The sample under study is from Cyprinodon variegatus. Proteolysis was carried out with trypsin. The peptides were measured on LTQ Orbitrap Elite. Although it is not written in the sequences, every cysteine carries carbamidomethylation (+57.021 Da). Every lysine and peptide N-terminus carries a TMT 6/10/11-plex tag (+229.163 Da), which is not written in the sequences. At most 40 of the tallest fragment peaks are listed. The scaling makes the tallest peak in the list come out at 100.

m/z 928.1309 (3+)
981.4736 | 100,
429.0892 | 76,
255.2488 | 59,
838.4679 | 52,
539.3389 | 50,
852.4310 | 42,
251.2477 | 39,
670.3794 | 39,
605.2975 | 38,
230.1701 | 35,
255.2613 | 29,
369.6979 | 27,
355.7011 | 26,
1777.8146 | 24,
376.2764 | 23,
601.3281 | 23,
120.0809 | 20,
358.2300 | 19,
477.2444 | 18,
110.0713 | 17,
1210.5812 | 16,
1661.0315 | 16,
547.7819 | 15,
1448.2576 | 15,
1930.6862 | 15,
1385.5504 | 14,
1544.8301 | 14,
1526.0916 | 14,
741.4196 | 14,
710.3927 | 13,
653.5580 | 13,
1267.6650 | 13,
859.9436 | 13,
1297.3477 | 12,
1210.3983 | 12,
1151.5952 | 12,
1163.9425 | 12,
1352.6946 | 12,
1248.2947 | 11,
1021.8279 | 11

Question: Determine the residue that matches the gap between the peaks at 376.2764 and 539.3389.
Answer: They sit 163.0625 apart, and that matches tyrosine (Y) (residue mass 163.0633).

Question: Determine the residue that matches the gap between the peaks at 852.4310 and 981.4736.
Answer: It works out to 129.0426, which fits glutamate (E) (residue mass 129.0426).

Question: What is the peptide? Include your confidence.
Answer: QWGHNELDEPFFTNPAMYK
Probability: 0.99

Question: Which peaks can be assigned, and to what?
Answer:
ion	m/z
b6	981.4736
y5	838.4679
y2	539.3389
b5	852.4310
y3	670.3794
b8²⁺	605.2975
intact tag	230.1701
b4²⁺	369.6979
y1	376.2764
b3	601.3281
imm F	120.0809
b1	358.2300
imm H	110.0713
b7²⁺	547.7819
y4	741.4196

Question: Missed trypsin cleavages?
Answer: It has none.